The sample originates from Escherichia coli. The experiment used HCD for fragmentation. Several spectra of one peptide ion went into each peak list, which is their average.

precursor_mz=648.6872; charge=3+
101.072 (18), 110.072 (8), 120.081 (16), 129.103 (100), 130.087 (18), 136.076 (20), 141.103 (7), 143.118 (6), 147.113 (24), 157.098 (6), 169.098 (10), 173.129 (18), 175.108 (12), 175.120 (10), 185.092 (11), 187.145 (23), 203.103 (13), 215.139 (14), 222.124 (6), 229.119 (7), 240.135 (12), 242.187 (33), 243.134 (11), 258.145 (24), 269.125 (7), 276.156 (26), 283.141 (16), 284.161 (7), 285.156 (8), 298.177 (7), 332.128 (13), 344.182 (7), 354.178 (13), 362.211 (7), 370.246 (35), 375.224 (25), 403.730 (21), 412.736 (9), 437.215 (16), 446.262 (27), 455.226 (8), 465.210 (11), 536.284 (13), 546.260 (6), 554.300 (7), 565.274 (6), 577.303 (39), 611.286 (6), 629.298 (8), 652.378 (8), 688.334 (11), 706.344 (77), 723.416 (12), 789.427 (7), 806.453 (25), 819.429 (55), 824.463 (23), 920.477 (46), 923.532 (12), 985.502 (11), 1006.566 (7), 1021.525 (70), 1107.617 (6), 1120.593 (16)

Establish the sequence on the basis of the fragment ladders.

Precursor at m/z 648.6872 and 3+, hence neutral mass 1943.040 Da.

y ions, from the C-terminus, starting at water plus a proton (19.018):
y1 147.113: +128.095 = K
y2 276.156: +129.043 = E
y3 375.224: +99.068 = V
y4 446.262: +71.038 = A
y5 577.303: +131.041 = M
y6 706.344: +129.041 = E
y7 819.429: +113.085 = L/I
y8 920.477: +101.048 = T
y9 1021.525: +101.048 = T
y10 1120.593: +99.068 = V
Subtracting the last y ion from MH+: 823.45 = residues not identified by this step

b series, read from the N-terminus, beginning at a proton (1.007):
b2 242.187: +241.180 = tentatively K + L/I, order unknown
b3 370.246: +128.059 = Q
b? 652.378: +282.132 = residues not identified by this step
b? 723.416: +71.038 = A
b? 824.463: +101.047 = T
b? 923.532: +99.069 = V

These singly charged ions give only part of the sequence: [241.180 Da]Q[282.132 Da]ATVTTLEMAVEK. L stands for leucine or isoleucine, which have the same mass.

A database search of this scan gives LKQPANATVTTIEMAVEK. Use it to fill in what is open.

- LK: calculated 241.179, observed 241.180
- PAN: calculated 282.133, observed 282.132
Calculated mass 1943.040 Da; observed 1943.040 Da.

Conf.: 99%
Labelled peaks: 129.10 [y1-H2O] | 706.34 [y6] | 1021.53 [y9] | 819.43 [y7] | 920.48 [y8] | 577.30 [y5] | 370.25 [b3] | 242.19 [b2] | 446.26 [y4] | 276.16 [y2] | 375.22 [y3] | 806.45 [b8-H2O] | 258.15 [y2-H2O] | 147.11 [y1] | 187.15 [internal-TI-CO] | 824.46 [b8] | 403.73 [b8-H2O++] | 101.07 [imm(Q)] | 130.09 [y1-NH3] | 283.14 [internal-PAN] | 1120.59 [y10] | 215.14 [internal-TI] | 332.13 [internal-EMA] | 354.18 [internal-PANA] | 203.10 [internal-TT] | 723.42 [b7] | 923.53 [b9] | 175.11 [internal-TT-CO] | 243.13 [internal-IE] | 688.33 [y6-H2O] | 185.09 [internal-TT-H2O] | 169.10 [internal-PA] | 412.74 [b8++] | 652.38 [b6] | 455.23 [internal-PANAT] | 362.21 [b7++] | 141.10 [internal-PA-CO] | 344.18 [internal-TIE] | 229.12 [internal-VE] | 1006.57 [b10-H2O] | 554.30 [internal-PANATV] | 1107.62 [b11-H2O]